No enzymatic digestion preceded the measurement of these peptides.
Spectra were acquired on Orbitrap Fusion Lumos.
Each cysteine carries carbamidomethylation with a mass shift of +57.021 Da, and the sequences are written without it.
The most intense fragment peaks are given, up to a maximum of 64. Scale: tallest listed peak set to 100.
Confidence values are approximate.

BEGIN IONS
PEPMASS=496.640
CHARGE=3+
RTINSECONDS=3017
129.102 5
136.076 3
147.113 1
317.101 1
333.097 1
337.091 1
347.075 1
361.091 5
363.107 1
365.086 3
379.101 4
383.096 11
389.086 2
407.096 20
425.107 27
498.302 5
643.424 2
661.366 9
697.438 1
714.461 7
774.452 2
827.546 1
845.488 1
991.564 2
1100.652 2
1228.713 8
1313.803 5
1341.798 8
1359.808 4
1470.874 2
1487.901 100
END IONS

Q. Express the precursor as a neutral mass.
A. The neutral mass is 1486.898 Da, from (m/z − 1.00728) × 3.

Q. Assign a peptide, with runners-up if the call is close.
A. {"RVLEYLAVRQLK": "high, 99%"}

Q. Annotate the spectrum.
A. {"129.102": "y1-H2O", "136.076": "Imm-Y", "147.113": "y1", "498.302": "b4", "643.424": "y5", "661.366": "b5", "697.438": "y6-NH3", "714.461": "y6", "774.452": "b6", "827.546": "y7", "845.488": "b7", "1100.652": "b9", "1228.713": "b10", "1313.803": "y11-H2O", "1341.798": "b11", "1487.901": "p"}

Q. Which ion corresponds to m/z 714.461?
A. m/z 714.461 is labelled y6, which refers to the last 6 residues (AVRQLK), charge 1+.

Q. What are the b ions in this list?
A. b4, b5, b6, b7, b9, b10 and b11.

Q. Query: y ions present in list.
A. y1, y5, y6 and y7.

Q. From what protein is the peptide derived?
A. Lon protease homolog 2, peroxisomal (LONP2, Q86WA8), residues 352 to 363.